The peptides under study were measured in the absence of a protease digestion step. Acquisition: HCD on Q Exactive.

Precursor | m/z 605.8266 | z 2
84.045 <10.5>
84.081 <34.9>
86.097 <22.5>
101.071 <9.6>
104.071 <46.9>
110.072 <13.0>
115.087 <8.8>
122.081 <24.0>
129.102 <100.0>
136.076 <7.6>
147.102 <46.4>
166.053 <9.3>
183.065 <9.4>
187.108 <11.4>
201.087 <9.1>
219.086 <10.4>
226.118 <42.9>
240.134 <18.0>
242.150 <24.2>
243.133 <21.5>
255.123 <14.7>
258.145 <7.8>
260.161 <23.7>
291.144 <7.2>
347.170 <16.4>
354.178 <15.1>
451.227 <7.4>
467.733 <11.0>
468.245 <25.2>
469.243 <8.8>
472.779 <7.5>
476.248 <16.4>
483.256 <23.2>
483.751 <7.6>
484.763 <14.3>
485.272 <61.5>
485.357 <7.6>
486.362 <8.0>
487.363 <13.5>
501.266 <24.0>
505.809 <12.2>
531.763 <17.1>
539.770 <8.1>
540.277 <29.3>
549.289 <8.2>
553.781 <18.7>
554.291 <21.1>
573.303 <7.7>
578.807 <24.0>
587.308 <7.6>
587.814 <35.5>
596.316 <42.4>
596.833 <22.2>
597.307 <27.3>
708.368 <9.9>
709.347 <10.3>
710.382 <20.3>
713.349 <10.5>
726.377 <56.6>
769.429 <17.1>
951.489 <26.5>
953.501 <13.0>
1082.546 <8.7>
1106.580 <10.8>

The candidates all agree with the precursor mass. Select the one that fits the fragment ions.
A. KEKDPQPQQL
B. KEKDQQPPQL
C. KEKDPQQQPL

Option A: KEKDPQPQQL.

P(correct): 0.99
Fragment annotation:
84.045  imm(E-H2O)
84.081  imm(K-NH3)
86.097  imm(L/I)
101.071  imm(Q)
240.134  b2-H2O
242.150  y2-H2O
243.133  y2-NH3
258.145  b2
260.161  y2
354.178  int(QPQ)
451.227  int(PQPQ)
467.733  b8-NH3++
468.245  y4-NH3
469.243  int(KDPQ)
476.248  b8++
483.256  b4-H2O
485.272  y4
501.266  b4
531.763  b9-NH3++
540.277  b9++
597.307  parent-NH3++
708.368  b6-H2O
709.347  b6-NH3
710.382  y6
726.377  b6
951.489  b8
953.501  y8
1082.546  y9